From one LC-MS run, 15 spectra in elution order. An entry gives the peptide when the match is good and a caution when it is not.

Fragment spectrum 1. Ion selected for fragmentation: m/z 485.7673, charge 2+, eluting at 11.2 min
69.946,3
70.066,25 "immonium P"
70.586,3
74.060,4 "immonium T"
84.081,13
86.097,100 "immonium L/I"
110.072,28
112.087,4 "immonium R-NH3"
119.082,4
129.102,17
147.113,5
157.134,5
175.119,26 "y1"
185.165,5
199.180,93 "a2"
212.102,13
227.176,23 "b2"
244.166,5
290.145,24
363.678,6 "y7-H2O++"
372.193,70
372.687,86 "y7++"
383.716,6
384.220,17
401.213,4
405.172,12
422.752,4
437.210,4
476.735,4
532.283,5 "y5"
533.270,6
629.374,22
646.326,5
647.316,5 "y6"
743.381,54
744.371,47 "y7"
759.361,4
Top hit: LLPDANATR
Match confidence: 45%

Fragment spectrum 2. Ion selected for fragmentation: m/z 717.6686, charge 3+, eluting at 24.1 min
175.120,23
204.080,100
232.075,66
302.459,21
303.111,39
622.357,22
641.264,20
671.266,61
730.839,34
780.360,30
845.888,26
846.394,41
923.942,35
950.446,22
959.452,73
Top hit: no confident match

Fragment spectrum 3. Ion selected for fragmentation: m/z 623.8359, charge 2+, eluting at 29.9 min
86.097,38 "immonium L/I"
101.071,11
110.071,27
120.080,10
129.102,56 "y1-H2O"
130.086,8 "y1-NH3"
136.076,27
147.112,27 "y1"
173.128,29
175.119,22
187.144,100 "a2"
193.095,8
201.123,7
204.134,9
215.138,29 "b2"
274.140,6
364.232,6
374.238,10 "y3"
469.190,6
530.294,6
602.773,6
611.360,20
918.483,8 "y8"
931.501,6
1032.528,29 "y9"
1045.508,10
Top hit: TINSNTEIINK
Match confidence: 85%

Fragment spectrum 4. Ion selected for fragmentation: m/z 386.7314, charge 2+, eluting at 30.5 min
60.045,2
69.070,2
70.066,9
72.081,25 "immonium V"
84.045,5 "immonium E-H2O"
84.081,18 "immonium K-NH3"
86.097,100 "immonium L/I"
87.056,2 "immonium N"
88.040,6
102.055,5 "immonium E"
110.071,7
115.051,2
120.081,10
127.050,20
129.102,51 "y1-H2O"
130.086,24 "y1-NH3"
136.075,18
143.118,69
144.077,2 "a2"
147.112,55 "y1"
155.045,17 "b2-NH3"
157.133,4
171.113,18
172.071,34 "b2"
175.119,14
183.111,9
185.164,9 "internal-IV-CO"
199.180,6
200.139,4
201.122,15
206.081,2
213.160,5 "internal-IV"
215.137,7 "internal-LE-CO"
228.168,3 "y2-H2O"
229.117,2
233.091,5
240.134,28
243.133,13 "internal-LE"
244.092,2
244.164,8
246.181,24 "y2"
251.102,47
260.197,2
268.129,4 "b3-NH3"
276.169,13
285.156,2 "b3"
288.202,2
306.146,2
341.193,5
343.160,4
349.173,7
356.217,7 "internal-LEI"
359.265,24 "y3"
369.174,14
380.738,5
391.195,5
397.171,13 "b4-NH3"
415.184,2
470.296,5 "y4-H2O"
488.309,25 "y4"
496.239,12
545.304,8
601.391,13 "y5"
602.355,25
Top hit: GNLEIVK
Match confidence: 85%

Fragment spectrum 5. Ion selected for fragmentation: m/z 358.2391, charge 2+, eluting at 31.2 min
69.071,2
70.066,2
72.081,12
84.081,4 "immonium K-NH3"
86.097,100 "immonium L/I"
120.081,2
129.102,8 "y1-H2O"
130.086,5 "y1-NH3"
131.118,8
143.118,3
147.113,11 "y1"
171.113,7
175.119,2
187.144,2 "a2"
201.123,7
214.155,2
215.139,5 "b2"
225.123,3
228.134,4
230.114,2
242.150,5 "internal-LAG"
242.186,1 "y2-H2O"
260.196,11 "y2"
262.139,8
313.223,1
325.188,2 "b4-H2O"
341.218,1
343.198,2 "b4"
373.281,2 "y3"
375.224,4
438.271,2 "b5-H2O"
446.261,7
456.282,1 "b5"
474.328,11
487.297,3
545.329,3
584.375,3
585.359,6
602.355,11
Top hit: TLAGILK
Match confidence: 35%
Alternatives: AAISLIK [10%]; TALGLLK [5%]
The fragments do not clearly separate these candidates.
Further peaks fit a co-eluting peptide: LGVAIDK, 2+, precursor 358.22. Ions: 171.113 b2, 262.139 y2, 341.218 b4, 375.224 y3, 446.261 y4, 545.329 y5

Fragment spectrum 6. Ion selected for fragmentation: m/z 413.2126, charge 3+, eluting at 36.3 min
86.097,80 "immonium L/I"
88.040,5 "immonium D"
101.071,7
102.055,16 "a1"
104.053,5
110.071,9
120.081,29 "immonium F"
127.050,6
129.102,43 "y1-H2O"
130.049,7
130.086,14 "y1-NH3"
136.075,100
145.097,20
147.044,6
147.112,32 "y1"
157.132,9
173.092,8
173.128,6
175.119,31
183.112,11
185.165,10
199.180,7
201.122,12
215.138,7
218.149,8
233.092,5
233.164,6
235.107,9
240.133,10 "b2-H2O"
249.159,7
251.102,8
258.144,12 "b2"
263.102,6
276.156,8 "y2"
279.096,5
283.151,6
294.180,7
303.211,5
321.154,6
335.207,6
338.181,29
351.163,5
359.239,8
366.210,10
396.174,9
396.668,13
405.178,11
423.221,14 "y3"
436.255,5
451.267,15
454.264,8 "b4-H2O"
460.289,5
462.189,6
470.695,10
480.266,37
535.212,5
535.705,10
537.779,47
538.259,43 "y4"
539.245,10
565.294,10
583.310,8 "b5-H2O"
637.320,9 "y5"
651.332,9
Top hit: EKLTEVDFEK
Match confidence: 85%

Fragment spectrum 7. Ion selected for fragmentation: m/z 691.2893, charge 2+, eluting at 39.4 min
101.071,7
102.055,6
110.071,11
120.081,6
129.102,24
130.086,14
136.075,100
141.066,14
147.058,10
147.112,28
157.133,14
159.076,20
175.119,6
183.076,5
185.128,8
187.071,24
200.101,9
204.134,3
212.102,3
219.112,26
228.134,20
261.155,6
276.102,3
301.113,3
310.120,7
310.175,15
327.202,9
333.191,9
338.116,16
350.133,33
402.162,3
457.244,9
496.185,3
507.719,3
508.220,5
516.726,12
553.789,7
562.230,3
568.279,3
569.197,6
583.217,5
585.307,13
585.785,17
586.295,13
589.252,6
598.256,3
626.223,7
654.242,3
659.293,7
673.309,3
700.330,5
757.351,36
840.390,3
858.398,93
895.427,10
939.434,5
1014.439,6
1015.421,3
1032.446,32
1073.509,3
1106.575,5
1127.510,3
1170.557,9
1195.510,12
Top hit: none found

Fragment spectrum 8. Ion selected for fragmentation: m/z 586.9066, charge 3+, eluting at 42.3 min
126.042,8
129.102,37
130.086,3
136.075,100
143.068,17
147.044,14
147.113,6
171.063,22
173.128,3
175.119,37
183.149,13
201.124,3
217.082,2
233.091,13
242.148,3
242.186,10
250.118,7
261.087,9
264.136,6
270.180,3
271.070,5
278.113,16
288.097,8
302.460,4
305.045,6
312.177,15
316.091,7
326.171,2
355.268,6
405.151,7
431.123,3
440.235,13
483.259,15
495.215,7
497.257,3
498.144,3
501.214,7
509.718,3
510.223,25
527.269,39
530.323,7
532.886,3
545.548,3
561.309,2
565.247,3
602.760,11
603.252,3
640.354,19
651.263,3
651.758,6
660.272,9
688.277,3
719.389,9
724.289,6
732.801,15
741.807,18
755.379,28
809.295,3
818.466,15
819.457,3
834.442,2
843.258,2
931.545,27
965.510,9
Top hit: no peptide assigned

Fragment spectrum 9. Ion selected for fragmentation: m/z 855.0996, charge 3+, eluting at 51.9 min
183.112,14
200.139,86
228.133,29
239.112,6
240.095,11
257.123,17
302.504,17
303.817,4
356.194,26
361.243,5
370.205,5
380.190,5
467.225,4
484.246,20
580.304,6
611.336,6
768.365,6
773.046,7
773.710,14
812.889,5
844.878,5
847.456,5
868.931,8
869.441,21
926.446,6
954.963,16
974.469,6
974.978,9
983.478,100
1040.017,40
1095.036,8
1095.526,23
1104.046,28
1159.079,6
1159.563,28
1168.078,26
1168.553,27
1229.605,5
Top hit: unassigned

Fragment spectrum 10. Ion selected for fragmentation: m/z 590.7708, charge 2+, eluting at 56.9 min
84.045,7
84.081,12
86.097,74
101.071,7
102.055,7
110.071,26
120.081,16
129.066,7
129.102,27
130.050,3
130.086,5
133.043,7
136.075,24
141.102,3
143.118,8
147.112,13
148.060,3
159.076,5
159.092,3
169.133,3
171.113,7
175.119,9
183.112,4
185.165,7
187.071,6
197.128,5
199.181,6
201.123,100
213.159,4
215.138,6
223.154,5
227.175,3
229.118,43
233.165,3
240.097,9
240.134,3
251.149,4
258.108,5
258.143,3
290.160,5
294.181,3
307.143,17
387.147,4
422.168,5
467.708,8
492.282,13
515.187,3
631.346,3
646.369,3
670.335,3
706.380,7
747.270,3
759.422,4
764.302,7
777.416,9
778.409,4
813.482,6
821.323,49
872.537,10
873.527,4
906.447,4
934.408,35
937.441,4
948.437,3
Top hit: no confident match

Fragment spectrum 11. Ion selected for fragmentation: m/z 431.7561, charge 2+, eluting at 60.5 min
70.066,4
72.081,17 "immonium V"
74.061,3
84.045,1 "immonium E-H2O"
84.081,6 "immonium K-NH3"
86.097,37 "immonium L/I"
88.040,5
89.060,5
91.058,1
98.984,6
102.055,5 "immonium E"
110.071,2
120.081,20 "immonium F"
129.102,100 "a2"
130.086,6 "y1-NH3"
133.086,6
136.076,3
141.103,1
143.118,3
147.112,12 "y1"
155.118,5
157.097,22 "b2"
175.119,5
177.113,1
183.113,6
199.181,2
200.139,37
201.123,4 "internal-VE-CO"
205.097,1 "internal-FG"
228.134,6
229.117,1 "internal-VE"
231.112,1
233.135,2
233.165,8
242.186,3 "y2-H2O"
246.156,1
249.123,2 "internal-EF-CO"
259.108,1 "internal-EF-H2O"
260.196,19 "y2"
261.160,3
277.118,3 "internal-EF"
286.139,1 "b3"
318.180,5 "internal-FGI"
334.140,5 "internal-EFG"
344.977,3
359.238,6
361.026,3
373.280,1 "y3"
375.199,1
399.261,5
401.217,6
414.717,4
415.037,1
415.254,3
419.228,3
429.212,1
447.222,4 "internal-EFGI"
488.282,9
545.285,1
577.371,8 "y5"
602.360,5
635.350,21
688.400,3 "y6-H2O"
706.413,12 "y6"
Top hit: GVEFGILK
Match confidence: 80%

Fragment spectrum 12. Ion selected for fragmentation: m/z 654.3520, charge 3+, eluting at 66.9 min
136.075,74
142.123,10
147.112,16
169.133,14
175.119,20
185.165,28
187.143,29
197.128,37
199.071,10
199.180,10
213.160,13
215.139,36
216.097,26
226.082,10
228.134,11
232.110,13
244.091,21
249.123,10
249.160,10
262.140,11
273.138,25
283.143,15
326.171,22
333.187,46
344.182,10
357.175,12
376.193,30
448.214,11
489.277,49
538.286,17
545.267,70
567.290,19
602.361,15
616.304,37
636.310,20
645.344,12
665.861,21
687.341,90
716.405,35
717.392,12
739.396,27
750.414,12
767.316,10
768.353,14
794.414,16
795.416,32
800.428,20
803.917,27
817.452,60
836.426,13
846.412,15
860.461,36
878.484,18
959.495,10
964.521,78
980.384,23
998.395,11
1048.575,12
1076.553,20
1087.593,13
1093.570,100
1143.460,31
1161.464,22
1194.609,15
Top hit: no peptide assigned
Seems to contain ions of: DFGHFYGSSYIAAPDGTR, 3+, precursor 654.30. Ions: 175.119 y1, 333.187 y3, 448.214 y4, 545.267 y5, 616.304 y6, 687.341 y7, 767.316 b6, 800.428 y8, 998.395 b9, 1161.464 b10

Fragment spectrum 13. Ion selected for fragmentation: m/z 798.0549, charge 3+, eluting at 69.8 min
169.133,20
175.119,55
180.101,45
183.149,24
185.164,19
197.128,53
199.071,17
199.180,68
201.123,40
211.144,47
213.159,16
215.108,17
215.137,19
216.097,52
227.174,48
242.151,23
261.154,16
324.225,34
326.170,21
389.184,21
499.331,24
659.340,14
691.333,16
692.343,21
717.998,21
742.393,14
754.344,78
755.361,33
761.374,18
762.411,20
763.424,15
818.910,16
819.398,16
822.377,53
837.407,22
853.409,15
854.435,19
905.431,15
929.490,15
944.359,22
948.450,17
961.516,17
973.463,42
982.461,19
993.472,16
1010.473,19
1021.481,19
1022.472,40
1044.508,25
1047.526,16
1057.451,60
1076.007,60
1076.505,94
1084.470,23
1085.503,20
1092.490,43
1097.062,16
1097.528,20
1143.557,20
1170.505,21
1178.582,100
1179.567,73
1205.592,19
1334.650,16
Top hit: no reliable match

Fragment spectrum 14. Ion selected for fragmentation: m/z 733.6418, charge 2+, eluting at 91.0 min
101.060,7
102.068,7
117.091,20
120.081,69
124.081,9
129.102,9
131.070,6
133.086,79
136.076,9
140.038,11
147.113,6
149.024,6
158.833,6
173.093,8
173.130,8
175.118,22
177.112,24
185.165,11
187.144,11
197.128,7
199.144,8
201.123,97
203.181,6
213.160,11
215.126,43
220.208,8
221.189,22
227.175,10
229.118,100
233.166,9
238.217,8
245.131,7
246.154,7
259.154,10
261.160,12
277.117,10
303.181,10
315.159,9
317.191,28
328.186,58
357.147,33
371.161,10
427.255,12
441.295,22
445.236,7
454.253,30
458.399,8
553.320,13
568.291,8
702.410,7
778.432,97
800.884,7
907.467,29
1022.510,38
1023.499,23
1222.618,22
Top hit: unknown

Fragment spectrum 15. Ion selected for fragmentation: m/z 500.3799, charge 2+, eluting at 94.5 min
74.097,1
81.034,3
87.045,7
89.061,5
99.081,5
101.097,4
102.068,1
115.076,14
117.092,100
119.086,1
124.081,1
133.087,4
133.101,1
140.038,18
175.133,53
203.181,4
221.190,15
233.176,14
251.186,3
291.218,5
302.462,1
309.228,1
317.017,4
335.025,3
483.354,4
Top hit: none found

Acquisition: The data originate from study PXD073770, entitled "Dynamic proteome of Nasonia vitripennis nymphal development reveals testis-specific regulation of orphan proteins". The sample under study is from Nasonia vitripennis. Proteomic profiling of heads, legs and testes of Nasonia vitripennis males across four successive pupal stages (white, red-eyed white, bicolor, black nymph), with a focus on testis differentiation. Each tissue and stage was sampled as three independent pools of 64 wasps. Protease used: trypsin. Instrument used: Q Exactive HF.